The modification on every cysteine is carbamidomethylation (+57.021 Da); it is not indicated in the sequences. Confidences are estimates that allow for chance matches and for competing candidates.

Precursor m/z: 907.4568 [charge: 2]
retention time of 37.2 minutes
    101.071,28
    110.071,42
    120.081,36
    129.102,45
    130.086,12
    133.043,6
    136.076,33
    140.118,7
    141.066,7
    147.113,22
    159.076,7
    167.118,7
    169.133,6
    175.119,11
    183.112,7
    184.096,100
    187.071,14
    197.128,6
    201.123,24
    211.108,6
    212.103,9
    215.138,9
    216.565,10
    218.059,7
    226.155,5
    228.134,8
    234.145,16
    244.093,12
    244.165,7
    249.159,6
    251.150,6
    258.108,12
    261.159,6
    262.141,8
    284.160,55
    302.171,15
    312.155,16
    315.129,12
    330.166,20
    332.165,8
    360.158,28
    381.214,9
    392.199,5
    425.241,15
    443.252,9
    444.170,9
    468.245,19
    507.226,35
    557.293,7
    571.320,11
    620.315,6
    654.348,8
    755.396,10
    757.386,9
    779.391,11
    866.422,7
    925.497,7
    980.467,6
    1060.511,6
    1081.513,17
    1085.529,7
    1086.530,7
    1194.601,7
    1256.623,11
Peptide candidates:
1. K[Succinyl]MFLITNSPSSFVDK, almost certain
Theoretical neutral mass: 1812.8968 Da
Precursor mass error: +1.2 ppm
Bond coverage: 9 of 14
Fragment ions: 120.08 (imm. F), 129.10 (y1-18), 130.09 (y1-17), 147.11 (y1), 201.12 (a1), 262.14 (y2), 332.17 (a2), 360.16 (b2), 392.20 (int MFL), 507.23 (b3), 620.32 (b4), 654.35 (y12^2), 779.39 (y7), 866.42 (y8), 980.47 (y9), 1081.51 (y10), 1194.60 (y11)
Likely co-fragmented peptide: ADQELMTYSHDNIICGITSVSFSK (3+), giving 187.07 (b2), 234.15 (y2), 315.13 (b3), 381.21 (y3), 444.17 (b4), 468.25 (y4), 755.40 (y7), 925.50 (y9), 1085.53 (y10)

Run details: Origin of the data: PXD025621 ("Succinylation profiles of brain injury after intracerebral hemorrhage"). Species: Mus musculus. Conditions of this sample: strain: C57BL/6; material: brain tissue; treatment: sham (saline injection); time: 3 days after surgery; extract: succinyllysine-enriched peptides. The digestion used trypsin. Fragment spectra were generated by HCD and measured on Q Exactive HF.